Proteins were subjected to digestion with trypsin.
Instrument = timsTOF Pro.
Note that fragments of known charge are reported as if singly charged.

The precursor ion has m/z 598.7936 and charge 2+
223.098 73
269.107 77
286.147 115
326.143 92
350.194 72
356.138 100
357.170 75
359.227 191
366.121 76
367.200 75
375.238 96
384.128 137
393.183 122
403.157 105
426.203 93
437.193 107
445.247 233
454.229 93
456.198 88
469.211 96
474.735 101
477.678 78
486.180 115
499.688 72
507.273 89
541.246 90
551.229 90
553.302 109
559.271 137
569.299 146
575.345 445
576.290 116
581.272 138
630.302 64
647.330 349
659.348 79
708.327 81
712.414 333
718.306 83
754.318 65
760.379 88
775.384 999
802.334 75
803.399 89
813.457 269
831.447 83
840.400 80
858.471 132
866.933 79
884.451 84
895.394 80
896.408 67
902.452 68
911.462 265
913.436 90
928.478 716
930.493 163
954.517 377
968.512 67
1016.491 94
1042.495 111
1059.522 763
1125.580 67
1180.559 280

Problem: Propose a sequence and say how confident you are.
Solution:
* HMDTHLSSLR, probability 0.99

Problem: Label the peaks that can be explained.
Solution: 269.11 (b2), 356.14 (a3), 366.12 (b3-H2O), 375.24 (y3), 384.13 (b3), 445.25 (y4-NH3), 575.35 (y5), 712.41 (y6), 813.46 (y7), 911.46 (y8-NH3), 928.48 (y8), 1042.50 (y9-NH3), 1059.52 (y9)

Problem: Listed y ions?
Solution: y3, y5, y6, y7, y8 and y9.